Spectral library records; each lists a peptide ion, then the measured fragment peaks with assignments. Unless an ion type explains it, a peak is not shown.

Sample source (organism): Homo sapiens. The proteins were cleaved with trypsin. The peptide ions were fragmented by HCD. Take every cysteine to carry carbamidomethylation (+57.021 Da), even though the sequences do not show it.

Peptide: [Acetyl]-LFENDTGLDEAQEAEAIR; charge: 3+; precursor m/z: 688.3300
101.072 39 (imm Q), 102.055 42 (imm E), 120.081 51 (imm F), 128.107 53 (a1), 143.118 18 (internal GL-CO), 171.113 22 (internal GL), 175.119 89 (y1), 183.077 27 (internal EA-H2O)
200.104 17 (internal AQ), 201.087 22 (internal EA), 201.123 17 (internal LD-CO), 217.081 23 (internal DT), 229.118 16 (internal LD), 245.077 52 (internal DE), 275.175 65 (a2), 285.160 35 (b2-H2O)
286.138 24 (internal GLD), 288.202 23 (y2), 303.173 53 (b2), 359.240 46 (y3), 399.710 17 (y7-H2O^2), 432.212 17 (b3), 488.283 40 (y4), 559.320 100 (y5)
661.282 20 (b5), 670.352 16 (y6-H2O), 798.414 16 (y7-H2O), 799.398 35 (y7-NH3), 801.338 23 (b7-H2O), 816.422 82 (y7), 887.459 45 (y8), 1016.505 20 (y9)
1131.522 26 (y10)
Certainty: 0.90